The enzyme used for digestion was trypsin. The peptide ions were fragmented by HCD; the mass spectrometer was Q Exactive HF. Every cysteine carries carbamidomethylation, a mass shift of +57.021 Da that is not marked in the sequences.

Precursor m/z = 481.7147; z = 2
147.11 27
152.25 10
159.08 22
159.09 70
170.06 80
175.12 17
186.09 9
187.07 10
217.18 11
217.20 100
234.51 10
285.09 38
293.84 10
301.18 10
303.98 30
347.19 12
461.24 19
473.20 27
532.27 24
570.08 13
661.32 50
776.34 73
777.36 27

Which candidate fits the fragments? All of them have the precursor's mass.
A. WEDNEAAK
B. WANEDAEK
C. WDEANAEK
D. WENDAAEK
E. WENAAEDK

Option C.

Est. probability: 99%
Ion assignments:
ion	m/z
y1	147.11
y3	347.19
y4	461.24
y5	532.27
y6	661.32
y7	776.34
parent-NH3++	473.20
int AN	186.09
immonium W	159.09